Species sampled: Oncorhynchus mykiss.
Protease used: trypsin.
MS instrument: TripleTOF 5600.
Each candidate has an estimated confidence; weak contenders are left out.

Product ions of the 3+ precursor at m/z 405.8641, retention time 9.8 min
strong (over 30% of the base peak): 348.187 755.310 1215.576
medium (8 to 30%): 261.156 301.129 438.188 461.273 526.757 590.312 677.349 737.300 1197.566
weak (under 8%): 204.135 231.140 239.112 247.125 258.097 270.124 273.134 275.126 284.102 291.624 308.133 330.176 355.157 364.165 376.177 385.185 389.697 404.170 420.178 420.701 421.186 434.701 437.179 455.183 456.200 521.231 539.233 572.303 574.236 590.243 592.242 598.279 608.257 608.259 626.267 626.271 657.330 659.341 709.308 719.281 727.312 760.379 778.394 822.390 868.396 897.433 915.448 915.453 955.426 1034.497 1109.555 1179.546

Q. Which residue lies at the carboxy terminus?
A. Lysine, i.e. K.

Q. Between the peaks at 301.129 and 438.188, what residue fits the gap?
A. Gap of 137.059 observed, consistent with residue mass 137.059 for histidine (H).

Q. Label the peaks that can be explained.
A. 204.135 (y2) | 261.156 (y3) | 348.187 (y4) | 461.273 (y5) | 231.140 (y5++) | 590.312 (y6) | 677.349 (y7) | 778.394 (y8) | 389.697 (y8++) | 915.453 (y9) | 526.757 (y10++) | 301.129 (b2) | 438.188 (b3) | 539.233 (b4) | 270.124 (b4++) | 626.267 (b5) | 755.310 (b6) | 868.396 (b7) | 434.701 (b7++) | 955.426 (b8) | 330.176 (y4-H2O) | 572.303 (y6-H2O) | 659.341 (y7-H2O) | 760.379 (y8-H2O) | 897.433 (y9-H2O) | 1034.497 (y10-H2O) | 420.178 (b3-H2O) | 521.231 (b4-H2O) | 608.257 (b5-H2O) | 737.300 (b6-H2O) | 273.134 (a2) | 727.312 (a6) | 1215.576 (prec) | 239.112 (HT internal) | 275.126 (HH internal)

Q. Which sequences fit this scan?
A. YHHTSEISGGK
P(correct): 99%

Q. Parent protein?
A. Fatty acid binding protein 6, ileal (gastrotropin) (A0A8C7QGC9), residues 136 to 146; it is shared, with other genes numbering 4.

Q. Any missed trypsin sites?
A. Missed cleavages: none.

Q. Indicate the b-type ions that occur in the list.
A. b2, b3, b4, b5, b6, b7 and b8.

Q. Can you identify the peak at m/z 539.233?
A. The signal at m/z 539.233 is annotated b4: the first 4 residues (YHHT), charge 1+.